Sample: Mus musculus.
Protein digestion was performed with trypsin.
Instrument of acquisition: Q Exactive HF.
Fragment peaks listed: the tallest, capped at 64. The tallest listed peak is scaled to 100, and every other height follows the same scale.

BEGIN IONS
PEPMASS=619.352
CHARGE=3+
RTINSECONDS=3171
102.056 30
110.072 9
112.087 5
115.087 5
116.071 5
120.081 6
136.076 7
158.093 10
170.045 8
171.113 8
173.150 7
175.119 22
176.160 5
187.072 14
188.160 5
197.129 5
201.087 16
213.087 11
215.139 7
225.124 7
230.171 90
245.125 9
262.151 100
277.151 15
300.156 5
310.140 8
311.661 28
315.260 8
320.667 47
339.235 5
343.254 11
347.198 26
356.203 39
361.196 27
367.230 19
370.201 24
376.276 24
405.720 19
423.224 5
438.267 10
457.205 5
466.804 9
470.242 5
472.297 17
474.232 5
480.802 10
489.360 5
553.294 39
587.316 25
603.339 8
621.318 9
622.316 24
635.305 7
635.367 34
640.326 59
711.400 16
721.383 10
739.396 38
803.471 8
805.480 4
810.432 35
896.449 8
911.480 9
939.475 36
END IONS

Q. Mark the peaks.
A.
* 262.151 = y2
* 230.171 = cleaved tag
* 635.367 = b7++
* 102.056 = immonium E
* 587.316 = y5
* 175.119 = y1
* 472.297 = b2
* 343.254 = b1
* 158.093 = y1-NH3
* 480.802 = b4++
* 245.125 = y2-NH3
* 310.140 = PPD internal
* 315.260 = a1
* 896.449 = y8
* 603.339 = b3
* 635.305 = PPDIPD internal
* 112.087 = immonium R-NH3
* 457.205 = y4-NH3
* 474.232 = y4
* 423.224 = PPDI internal

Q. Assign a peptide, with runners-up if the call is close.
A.
  (tmt)-LEMK(tmt)PPDIPDSR - 99%

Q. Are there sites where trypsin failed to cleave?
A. It has none.

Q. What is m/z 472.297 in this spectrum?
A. Peak at m/z 472.297, assigned b2: the first 2 residues (LE), charge 1+.

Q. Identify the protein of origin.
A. Titin (Ttn, A2ASS6), residues 9818 to 9829.

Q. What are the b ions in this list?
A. b1, b2, b3, b4 and b7.